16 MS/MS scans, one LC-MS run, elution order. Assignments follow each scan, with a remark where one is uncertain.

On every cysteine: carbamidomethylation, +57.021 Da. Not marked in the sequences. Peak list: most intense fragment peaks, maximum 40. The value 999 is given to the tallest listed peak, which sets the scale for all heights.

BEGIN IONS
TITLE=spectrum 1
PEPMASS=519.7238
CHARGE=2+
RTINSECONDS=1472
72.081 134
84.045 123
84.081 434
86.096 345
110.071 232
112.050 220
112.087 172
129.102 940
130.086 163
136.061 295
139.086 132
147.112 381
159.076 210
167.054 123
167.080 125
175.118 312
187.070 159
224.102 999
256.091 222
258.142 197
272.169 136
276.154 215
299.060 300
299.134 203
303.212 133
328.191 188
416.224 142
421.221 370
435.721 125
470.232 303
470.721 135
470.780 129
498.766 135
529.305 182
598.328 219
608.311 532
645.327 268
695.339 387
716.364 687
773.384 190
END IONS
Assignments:
175.12: y1
272.17: y2
416.22: y4
645.33: y6
716.36: y7
773.38: y8
435.72: y9++
167.08: b2-H3PO4
224.10: b3-H3PO4
470.23: precursor-H3PO4++
84.05: immonium Q-NH3
112.09: immonium R-NH3
Ranking:
- S(ph)PGATQSGPR as its M+1 isotope, 99%
Chemical formula: C38H65N14O18P | Bond coverage: 7 of 9

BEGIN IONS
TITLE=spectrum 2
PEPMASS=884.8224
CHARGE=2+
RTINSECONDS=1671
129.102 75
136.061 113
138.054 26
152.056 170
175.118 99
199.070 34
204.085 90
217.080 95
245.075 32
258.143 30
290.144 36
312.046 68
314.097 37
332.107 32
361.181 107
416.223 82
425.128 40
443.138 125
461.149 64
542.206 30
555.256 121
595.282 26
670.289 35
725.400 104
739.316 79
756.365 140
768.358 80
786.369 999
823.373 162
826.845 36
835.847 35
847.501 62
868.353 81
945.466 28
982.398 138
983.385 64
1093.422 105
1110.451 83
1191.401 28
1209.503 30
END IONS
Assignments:
175.12: y1
290.14: y2
361.18: y3
555.26: y5
670.29: y6
245.08: b2
332.11: b3
461.15: b4
868.35: y8-H3PO4
982.40: y9-H3PO4
1110.45: y10-H3PO4
1191.40: y10-NH3
314.10: b3-H2O
443.14: b4-H2O
542.21: b5-H2O
217.08: a2
Ranking:
- EDSEVQNES(ph)DGHADR as its M+1 isotope, 99%
Chemical formula: C64H99N22O35P | Bond coverage: 8 of 14

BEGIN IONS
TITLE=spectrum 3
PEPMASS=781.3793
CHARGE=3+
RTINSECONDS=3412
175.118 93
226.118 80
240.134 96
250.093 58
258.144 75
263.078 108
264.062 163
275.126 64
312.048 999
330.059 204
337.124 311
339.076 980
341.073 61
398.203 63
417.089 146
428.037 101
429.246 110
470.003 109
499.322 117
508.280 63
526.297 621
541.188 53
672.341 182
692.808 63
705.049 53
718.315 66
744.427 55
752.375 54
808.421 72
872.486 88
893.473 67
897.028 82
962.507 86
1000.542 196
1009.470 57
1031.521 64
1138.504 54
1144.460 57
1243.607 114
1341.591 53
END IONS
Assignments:
429.25: y4
526.30: y5
962.51: y10
1341.59: y13
499.32: b5
744.43: b8
872.49: b9
1000.54: b10
258.14: y2-NH3
1031.52: y11-H3PO4
1243.61: y13-H3PO4
Ranking:
- KSLAVSSAQQPDS(ph)PGGPQPPGQK as its M+1 isotope, 90%
Chemical formula: C96H158N29O37P | Bond coverage: 7 of 22

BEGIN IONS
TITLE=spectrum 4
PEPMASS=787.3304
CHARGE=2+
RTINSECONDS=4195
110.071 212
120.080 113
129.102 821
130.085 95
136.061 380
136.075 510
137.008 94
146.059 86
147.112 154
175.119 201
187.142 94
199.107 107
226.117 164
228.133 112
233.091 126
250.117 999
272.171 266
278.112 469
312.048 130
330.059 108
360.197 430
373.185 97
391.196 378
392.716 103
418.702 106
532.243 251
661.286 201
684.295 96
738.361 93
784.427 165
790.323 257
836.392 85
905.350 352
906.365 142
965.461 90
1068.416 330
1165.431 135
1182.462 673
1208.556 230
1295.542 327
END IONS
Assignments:
175.12: y1
360.20: y3
532.24: y5
661.29: y6
790.32: y7
905.35: y8
1068.42: y9
1182.46: y10
1295.54: y11
278.11: b2
391.20: b3
1165.43: y10-NH3
373.19: b3-H2O
250.12: a2
228.13: internal LN
136.08: immonium Y
Ranking:
- NYLNYDEEGDQGR as its M+1 isotope, 99%
Chemical formula: C65H93N19O27 | Bond coverage: 9 of 12

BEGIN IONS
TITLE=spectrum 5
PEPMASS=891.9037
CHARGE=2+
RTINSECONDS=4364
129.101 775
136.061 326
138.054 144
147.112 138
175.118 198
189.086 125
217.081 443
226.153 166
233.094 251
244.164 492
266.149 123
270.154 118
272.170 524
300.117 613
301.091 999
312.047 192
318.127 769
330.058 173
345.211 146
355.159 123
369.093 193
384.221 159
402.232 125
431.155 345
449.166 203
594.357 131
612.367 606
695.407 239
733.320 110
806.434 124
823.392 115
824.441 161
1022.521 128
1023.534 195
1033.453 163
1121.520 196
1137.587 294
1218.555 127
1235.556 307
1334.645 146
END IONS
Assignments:
147.11: y1
244.16: y2
345.21: y3
402.23: y4
612.37: y6
1121.52: y10
1235.56: y11
217.08: b2
318.13: b3
449.17: b4
733.32: b7
129.10: y1-H2O
226.15: y2-H2O
384.22: y4-H2O
594.36: y6-H2O
695.41: y7-H3PO4
824.44: y8-H3PO4
1033.45: y9-NH3
1023.53: y10-H3PO4
1137.59: y11-H3PO4
300.12: b3-H2O
431.16: b4-H2O
189.09: a2
233.09: internal TM
Ranking:
- SETMVNAQQ(deam)T(ph)PLGTPK, 90%
Chemical formula: C71H120N19O30PS | Bond coverage: 11 of 15

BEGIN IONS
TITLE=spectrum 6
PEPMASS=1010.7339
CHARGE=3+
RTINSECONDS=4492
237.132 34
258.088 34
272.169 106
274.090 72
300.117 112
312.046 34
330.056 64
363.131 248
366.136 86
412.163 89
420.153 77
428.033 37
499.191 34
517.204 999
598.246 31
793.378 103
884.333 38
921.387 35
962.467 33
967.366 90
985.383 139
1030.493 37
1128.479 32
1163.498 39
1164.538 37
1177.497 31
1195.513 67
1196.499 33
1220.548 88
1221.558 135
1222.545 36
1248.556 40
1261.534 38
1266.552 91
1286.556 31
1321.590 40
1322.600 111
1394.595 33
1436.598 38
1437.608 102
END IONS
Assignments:
363.13: y3
420.15: y4
517.20: y5
598.25: b6
884.33: b10
985.38: b11
1195.51: b13
1266.55: b14
499.19: y5-H2O
967.37: b11-H2O
1177.50: b13-H2O
258.09: internal PC
300.12: internal PSD
412.16: internal PGPC
Ranking:
- SPNPSDGGGDTPLAQSDEEDGDGGGAEPGPCS as its M+1 isotope, 90%
Chemical formula: C118H177N35O57S | Bond coverage: 8 of 31

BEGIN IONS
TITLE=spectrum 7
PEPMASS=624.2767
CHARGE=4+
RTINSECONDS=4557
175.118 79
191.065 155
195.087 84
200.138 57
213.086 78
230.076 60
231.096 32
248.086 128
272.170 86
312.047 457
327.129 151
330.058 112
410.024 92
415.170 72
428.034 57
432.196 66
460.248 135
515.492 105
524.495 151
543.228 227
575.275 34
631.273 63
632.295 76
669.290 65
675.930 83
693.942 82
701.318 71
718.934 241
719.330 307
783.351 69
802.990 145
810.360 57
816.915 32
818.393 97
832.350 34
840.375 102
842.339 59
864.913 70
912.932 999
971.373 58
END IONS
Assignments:
191.07: y2
248.09: y3
195.09: b2
415.17: b4
543.23: b5
842.34: b8
971.37: b9
669.29: b12++
783.35: b14++
840.38: b15++
631.27: b17+++
230.08: y3-H2O
327.13: internal NPD
Ranking:
- HGGYQPSDEHKTDLNPDNLQGGD, 99%
Chemical formula: C103H152N32O41 | Bond coverage: 11 of 22

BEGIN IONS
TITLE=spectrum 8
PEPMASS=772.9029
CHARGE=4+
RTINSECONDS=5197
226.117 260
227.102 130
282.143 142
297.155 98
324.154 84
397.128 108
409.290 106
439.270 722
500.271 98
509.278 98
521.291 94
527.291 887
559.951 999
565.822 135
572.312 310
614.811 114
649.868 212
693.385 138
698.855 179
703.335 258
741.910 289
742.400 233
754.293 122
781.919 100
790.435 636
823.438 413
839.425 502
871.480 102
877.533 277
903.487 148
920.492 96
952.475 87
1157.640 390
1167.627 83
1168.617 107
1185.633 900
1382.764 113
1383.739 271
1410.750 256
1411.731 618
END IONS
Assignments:
877.53: y8
439.27: y8++
614.81: y11++
698.86: y13++
839.43: y16++
559.95: y16+++
952.48: y18++
572.31: b6
823.44: b9
920.49: b10
509.28: b11++
1185.63: b13
1411.73: b15
565.82: y11-H3PO4++
649.87: y13-H3PO4++
693.39: y14-H3PO4++
741.91: y15-H3PO4++
790.44: y16-H3PO4++
903.49: y18-H3PO4++
226.12: b3-H2O
297.16: b4-H2O
500.27: b11-H2O++
1167.63: b13-H2O
1168.62: b13-NH3
1157.64: a13
1383.74: a15
227.10: internal PQ(deam)
282.14: internal PPS
324.15: internal PQ(deam)P
Ranking:
- AATATRPPGPPPAPQ(deam)PPSPAPSS(ph)PPRPALAR, 55%
- AATATRPPGPPPAPQPPSPAPSS(ph)PPRPALAR as its M+1 isotope, 25%
- AATATRPPGPPPAPQPPSPAPS(ph)SPPRPALAR as its M+1 isotope, 5%

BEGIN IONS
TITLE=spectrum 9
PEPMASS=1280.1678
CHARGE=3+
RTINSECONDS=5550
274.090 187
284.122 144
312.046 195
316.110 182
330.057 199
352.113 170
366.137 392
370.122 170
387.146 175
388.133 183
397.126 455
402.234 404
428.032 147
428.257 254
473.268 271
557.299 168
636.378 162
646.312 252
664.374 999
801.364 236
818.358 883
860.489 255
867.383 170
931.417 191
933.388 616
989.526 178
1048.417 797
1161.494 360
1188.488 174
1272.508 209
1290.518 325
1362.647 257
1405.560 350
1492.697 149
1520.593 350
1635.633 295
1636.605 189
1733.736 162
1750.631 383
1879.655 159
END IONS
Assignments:
646.31: y5
818.36: y7
933.39: y8
1048.42: y9
1161.49: y10
1290.52: y11
1405.56: y12
1520.59: y13
1635.63: y14
1750.63: y15
664.37: b6
860.49: b8
989.53: b9
1362.65: b12
1272.51: y11-H2O
636.38: a6
370.12: internal EEE-H2O
388.13: internal EEE
Ranking:
- LKDLGHPVEEEDES(ph)GDQEDDDDELDDGDRDQDI as its M+1 isotope, 85%
Chemical formula: C149H226N41O76P | Bond coverage: 14 of 32

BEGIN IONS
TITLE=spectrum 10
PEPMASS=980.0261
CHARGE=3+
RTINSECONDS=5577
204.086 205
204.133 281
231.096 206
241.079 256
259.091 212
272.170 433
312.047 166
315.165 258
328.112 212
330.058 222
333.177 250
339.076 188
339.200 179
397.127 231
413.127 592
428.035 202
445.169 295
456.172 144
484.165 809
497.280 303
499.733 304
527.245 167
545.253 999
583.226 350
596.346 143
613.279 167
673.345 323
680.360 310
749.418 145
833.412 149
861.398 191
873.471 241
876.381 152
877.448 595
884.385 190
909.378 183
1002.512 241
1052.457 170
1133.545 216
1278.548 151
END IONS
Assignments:
204.13: y2
333.18: y3
545.25: y5
673.35: y6
873.47: y8
1002.51: y9
1133.55: y10
259.09: b2
315.17: y3-H2O
527.25: y5-H2O
241.08: b2-H2O
328.11: b3-H3PO4
231.10: a2
Ranking:
- EES(ph)YES(ph)SGEHES(ph)LTMESLKPDEGK, 15%
- EESYES(ph)S(ph)GEHES(ph)LTMESLKPDEGK, 15%
- EES(ph)YESS(ph)GEHES(ph)LTMESLKPDEGK, 10%
- EES(ph)YES(ph)S(ph)GEHESLTMESLKPDEGK, 10%
The doubt is over which residue is modified.

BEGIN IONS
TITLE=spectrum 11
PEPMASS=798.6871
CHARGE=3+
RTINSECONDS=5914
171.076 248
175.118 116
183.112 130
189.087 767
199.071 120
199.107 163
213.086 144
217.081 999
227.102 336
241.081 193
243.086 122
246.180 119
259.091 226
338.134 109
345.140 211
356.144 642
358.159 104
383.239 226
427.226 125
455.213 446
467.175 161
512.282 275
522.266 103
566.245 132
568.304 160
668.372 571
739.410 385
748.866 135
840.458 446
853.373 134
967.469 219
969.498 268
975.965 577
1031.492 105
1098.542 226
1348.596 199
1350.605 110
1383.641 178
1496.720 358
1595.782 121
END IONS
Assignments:
246.18: y2
383.24: y3
512.28: y4
668.37: y6
739.41: y7
840.46: y8
969.50: y9
1098.54: y10
217.08: b2
345.14: b3
1383.64: y13-H3PO4
1496.72: y14-H3PO4
748.87: y14-H3PO4++
1595.78: y15-H3PO4
975.97: y18-H3PO4++
199.07: b2-H2O
189.09: a2
199.11: internal PE-CO
227.10: internal PE
241.08: internal EE-H2O
259.09: internal EE
338.13: internal PEE-H2O
356.14: internal PEE
358.16: internal EEV
455.21: internal PEEV
Ranking:
- SEQPEEVLS(ph)SEEETAGVEHVK as its M+1 isotope, 55%
- SEQPEEVLSS(ph)EEETAGVEHVK as its M+1 isotope, 45%
The doubt is over which residue is modified.

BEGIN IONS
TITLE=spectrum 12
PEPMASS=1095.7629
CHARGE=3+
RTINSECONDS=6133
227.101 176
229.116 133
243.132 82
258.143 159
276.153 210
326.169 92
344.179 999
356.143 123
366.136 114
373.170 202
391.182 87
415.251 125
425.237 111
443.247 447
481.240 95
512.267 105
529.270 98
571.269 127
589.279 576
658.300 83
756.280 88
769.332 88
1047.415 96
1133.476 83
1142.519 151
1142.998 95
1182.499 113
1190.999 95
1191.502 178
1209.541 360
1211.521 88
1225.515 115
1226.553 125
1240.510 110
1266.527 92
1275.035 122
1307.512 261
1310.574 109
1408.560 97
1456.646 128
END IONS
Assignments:
276.15: y2
391.18: y3
589.28: y5
756.28: y6
1307.51: y10
1408.56: y11
344.18: b3
443.25: b4
258.14: y2-H2O
373.17: y3-H2O
571.27: y5-H2O
658.30: y6-H3PO4
1209.54: y10-H3PO4
1310.57: y11-H3PO4
326.17: b3-H2O
425.24: b4-H2O
415.25: a4
229.12: internal EV
243.13: internal LE
Ranking:
- TLEVVS(ph)PS(ph)QS(ph)VTGSAGHTPYYQS(ph)PTDEK, 25%
- TLEVVS(ph)PSQS(ph)VTGS(ph)AGHTPYYQS(ph)PTDEK, 20%
- TLEVVS(ph)PSQS(ph)VT(ph)GSAGHTPYYQS(ph)PTDEK, 10%
- TLEVVS(ph)PS(ph)QSVT(ph)GSAGHTPYYQS(ph)PTDEK, 10%
The doubt is over which residue is modified.

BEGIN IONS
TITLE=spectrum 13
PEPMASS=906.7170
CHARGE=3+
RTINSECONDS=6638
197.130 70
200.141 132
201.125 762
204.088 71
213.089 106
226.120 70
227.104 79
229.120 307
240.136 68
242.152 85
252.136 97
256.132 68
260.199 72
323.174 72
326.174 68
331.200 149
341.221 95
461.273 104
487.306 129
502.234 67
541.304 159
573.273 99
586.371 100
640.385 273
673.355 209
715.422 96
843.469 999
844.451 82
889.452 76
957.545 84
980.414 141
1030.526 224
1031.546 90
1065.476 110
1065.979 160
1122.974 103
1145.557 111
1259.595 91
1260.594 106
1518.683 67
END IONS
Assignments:
331.20: y3
487.31: y4
586.37: y5
715.42: y6
844.45: y7
1030.53: y9
1145.56: y10
573.27: y10++
1259.60: y11
229.12: b2
980.41: y17-H3PO4++
1065.48: y19-H3PO4++
1122.97: y20-H3PO4++
201.13: a2
1065.98: y19-H3PO4++ 13C
1260.59: y11 13C
Ranking:
- DLFN(deam)GLDS(ph)EEEENDGEEEVRPSK, 60%
- DLFNGLDS(ph)EEEENDGEEEVRPSK as its M+1 isotope, 30%
The 1 Da shift has two readings: isotope or deamidation.

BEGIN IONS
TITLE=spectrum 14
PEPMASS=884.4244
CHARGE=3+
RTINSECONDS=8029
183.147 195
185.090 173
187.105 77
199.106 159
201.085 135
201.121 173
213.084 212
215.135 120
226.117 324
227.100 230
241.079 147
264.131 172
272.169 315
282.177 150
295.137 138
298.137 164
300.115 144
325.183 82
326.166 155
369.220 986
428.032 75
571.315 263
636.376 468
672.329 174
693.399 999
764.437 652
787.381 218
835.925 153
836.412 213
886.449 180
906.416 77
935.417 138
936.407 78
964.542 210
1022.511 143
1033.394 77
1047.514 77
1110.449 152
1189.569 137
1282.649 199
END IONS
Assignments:
272.17: y2
369.22: y3
636.38: y6
693.40: y7
764.44: y8
964.54: y10
295.14: b3-H3PO4
1033.39: b9-H2O
199.11: internal TP
201.12: internal SL
226.12: internal PQ
325.18: internal GPAV
Ranking:
- S(ph)PQNLQSDTPAFSYASLAGPAVPPR, 30%
- SPQNLQS(ph)DTPAFSYASLAGPAVPPR, 20%
- SPQNLQSDT(ph)PAFSYASLAGPAVPPR, 20%
- SPQNLQSDTPAFS(ph)YASLAGPAVPPR, 10%
The doubt is over which residue is modified.

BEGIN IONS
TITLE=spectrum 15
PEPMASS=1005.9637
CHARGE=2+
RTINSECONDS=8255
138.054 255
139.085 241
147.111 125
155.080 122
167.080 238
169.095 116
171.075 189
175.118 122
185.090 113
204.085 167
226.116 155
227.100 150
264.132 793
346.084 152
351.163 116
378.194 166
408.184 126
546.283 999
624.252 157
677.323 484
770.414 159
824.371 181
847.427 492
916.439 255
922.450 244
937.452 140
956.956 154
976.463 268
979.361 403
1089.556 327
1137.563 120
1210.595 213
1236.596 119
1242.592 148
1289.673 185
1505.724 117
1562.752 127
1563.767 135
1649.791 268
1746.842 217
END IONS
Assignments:
147.11: y1
378.19: y4
546.28: y6
677.32: y7
847.43: y9
976.46: y10
1089.56: y11
1289.67: y13
1505.72: y15
1562.75: y16
185.09: b2
167.08: b2-H2O
264.13: b3-H2O
351.16: b4-H3PO4
408.18: b5-H3PO4
624.25: b7-H3PO4
824.37: b9-H3PO4
937.45: b10-H3PO4
1236.60: b13-H3PO4
956.96: precursor-H3PO4++
169.10: internal PA
1563.77: y16 13C
Ranking:
- SPPS(ph)GSQ(deam)SLLEGIMPASGSK, 90%
Chemical formula: C81H136N21O34PS | Bond coverage: 11 of 19

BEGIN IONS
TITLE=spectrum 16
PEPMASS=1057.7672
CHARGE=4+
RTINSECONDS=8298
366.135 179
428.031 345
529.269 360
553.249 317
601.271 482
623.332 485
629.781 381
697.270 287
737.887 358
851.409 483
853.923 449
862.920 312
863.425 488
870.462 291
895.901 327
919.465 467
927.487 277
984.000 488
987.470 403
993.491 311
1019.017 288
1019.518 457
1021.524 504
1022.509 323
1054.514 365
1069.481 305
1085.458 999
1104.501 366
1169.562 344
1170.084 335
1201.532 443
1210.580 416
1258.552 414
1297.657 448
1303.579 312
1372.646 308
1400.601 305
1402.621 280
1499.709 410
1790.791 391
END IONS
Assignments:
1085.46: y9
1400.60: y12
1790.79: y16
895.90: y16++
623.33: b11++
737.89: b13++
862.92: b15++
919.47: b16++
984.00: b17++
1019.52: b18++
1170.08: b21++
853.92: b15-H2O++
863.43: b15++ 13C
Ranking:
- SIIQRPLGDHQTQSYLQ(deam)AATEVPVGHSLDPSVNY(ph)NSPK, 35%
- SIIQRPLGDHQTQSYLQAATEVPVGHSLDPSVNY(ph)NSPK as its M+1 isotope, 15%
The 1 Da shift has two readings: isotope or deamidation.

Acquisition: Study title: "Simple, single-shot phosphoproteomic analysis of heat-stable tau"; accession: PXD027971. Species in the dataset: Macaca mulatta and Rattus norvegicus. Cleaved with trypsin. The mass spectrometer used for acquisition was Q Exactive.